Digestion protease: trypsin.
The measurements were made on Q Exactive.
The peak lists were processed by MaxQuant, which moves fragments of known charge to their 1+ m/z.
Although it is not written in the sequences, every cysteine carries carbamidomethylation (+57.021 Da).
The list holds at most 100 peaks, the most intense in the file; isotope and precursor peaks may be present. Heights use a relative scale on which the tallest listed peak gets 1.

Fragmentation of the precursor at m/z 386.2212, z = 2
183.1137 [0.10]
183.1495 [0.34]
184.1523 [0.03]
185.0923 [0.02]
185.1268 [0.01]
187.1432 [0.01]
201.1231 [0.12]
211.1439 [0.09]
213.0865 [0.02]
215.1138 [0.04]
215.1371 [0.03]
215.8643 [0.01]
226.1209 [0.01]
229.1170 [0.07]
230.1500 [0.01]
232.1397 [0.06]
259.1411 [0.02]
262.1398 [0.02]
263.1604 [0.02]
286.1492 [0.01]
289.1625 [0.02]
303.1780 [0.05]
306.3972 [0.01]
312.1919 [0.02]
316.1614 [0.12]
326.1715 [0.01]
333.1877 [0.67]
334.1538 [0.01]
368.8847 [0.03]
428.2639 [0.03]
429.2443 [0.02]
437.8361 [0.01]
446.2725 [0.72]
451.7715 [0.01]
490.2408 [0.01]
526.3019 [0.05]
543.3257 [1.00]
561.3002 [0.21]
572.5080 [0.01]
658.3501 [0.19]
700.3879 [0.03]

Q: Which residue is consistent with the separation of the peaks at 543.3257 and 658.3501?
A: A gap of 115.0244 fits aspartate (D), residue mass 115.0269.

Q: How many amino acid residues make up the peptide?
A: The peptide has 7 residues.

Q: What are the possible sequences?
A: LDPITGR - 0.99

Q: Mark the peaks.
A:
  543.3257 y5
  446.2725 y4
  333.1877 y3
  183.1495 internal PI-CO
  658.3501 y6
  201.1231 a2
  316.1614 y3-NH3
  211.1439 internal PI
  229.1170 b2
  232.1397 y2
  526.3019 y5-NH3
  215.1138 y2-NH3
  428.2639 y4-H2O
  184.1523 internal PI-CO 13C
  215.1371 internal IT
  213.0865 internal DP
  429.2443 y4-NH3
  185.0923 internal DP-CO
  263.1604 y5-H2O²⁺
  312.1919 internal PIT
  326.1715 b3
  187.1432 internal IT-CO

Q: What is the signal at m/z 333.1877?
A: m/z 333.1877 is identified as y3, representing the last 3 residues (TGR), charge 1+.